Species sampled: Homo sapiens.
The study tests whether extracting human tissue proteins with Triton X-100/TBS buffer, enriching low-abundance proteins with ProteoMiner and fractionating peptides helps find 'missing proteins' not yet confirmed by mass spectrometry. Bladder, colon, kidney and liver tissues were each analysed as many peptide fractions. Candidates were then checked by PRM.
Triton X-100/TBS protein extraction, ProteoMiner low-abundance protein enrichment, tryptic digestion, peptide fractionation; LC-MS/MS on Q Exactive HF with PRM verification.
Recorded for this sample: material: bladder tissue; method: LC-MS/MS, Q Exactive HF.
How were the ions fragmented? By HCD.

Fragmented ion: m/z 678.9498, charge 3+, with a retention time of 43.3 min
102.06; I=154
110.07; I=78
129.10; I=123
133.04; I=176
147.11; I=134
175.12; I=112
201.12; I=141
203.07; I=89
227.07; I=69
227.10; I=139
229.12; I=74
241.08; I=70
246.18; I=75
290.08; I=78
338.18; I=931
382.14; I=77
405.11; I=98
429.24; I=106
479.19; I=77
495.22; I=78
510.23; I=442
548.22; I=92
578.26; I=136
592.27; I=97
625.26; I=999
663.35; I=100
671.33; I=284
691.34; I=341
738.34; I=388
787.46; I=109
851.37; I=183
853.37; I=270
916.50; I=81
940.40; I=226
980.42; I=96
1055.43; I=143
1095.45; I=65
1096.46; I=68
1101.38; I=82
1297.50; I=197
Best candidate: VPHEDIC(+57.02)EDSDIDGDYR, 0.99
Modified residues: carbamidomethylation on C7
Chemical formula: C83H123N23O35S
Monoisotopic mass: 2033.8273 Da
Precursor error: +0.2 ppm
Cleavages seen: 11 of 16
Source protein: Importin subunit alpha-3 (KPNA4, O00629)
Position in protein: 51-67
Protein's organism: Homo sapiens
Observed mass: 2033.828 Da
Fragment ions:
ion	m/z
Imm-E	102.06
Imm-H	110.07
Imm-C(cam)	133.04
y1	175.12
int. DI-CO	201.12
int. DS	203.07
int. DI	229.12
int. C(+57.02)E	290.08
y2	338.18
int. HED	382.14
int. C(+57.02)ED	405.11
int. PHED	479.19
int. HEDI	495.22
y4	510.23
b9^2+	548.22
b5	578.26
int. PHEDI	592.27
y5	625.26
a6	663.35
b6	691.34
y6	738.34
b7	851.37
y7	853.37
y8	940.40
b8	980.42
y9	1055.43
b9	1095.45
b9 M+1	1096.46
b11	1297.50